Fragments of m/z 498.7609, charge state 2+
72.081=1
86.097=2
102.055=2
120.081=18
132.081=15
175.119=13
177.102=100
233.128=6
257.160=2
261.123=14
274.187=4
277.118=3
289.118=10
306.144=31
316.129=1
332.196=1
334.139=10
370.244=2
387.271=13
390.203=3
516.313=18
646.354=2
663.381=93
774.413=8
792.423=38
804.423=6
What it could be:
1) [+57.0215]-FEFELVR 0.85
Modified residues: carbamidomethylation on the N-terminus; Elemental formula: C47H69N11O13; Precursor error: -0.4 ppm; Intensity explained: 88%; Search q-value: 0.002; Protein match: PKD domain containing protein (Fjoh_1123, A5FKW5); Precursor neutral mass: 995.507 Da; Order not shown by the fragments: none
What each peak is: {"y1": 175.119, "y2": 274.187, "y3": 387.271, "y4": 516.313, "y5": 663.381, "y5++": 332.196, "y6": 792.423, "b2": 334.139, "y2-NH3": 257.160, "y3-NH3": 370.244, "y5-NH3": 646.354, "y6-H2O": 774.413, "b2-H2O": 316.129, "a1": 177.102, "a2": 306.144, "int(EF)": 277.118, "int(FEL)": 390.203, "V immonium": 72.081, "L/I immonium": 86.097, "E immonium": 102.055, "F immonium": 120.081}

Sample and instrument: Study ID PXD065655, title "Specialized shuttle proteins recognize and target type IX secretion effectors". In terms of species, the sample is from Flavobacterium johnsoniae. The sample was digested using trypsin. Source instrument: Q Exactive Plus. These are deconvoluted peaks, so an ion of higher charge, the precursor included, can appear at its 1+ m/z.